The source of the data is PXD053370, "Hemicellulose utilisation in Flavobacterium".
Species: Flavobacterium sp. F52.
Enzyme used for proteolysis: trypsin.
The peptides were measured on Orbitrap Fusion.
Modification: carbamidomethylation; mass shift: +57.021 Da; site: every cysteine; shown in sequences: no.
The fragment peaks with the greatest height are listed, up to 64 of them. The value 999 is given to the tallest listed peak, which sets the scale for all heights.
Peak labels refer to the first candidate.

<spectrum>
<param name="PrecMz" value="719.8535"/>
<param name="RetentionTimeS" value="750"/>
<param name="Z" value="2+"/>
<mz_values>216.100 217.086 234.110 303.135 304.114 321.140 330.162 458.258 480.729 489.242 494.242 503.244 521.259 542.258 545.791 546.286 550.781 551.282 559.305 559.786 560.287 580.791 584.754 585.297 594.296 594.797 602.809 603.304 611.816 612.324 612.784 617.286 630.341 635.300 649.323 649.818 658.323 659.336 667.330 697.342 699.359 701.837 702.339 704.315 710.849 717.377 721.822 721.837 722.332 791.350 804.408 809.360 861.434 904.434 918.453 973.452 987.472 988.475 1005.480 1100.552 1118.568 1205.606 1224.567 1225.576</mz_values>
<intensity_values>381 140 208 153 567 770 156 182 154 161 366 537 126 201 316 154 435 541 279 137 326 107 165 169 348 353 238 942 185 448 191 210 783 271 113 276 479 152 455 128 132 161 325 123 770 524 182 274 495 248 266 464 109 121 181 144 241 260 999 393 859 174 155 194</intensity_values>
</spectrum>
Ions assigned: b11 (1005.480), b13²⁺ (603.304), b12 (1118.568), b6 (630.341), y3 (321.140), p-H2O²⁺ (710.849), y3-NH3 (304.114), b12-NH3²⁺ (551.282), b11²⁺ (503.244), b7 (717.377), y8 (722.332), b14-H2O²⁺ (658.323), y9 (809.360), b14²⁺ (667.330), b6-H2O (612.324), b12-H2O²⁺ (550.781), b12-H2O (1100.552), y2-H2O (216.100), b11-H2O²⁺ (494.242), b13-NH3²⁺ (594.797), b13-H2O²⁺ (594.296), b5 (559.305), y7 (635.300), b8 (804.408), b11-H2O M+1 (988.475), y9-H2O (791.350), b11-H2O (987.472), y7-H2O (617.286), y2 (234.110), y13 M+1 (1225.576), y13²⁺ (612.784), b4 (458.258), b10 (918.453), b13 (1205.606), b3 (330.162), y13 (1224.567), y3-H2O (303.135), b12²⁺ (559.786), b7-H2O (699.359), y5 (521.259), y8-H2O (704.315), b9 (861.434)
Putative peptide: TIDKTASSGGSISQS (prob. 99%)
Mods: none
Elemental formula: C57H99N17O26
Precursor mass error: -1.6 ppm
Bonds covered: 13 of 14
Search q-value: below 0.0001
Observed mass: 1437.692 Da
Residues the ladder does not order: T1-I2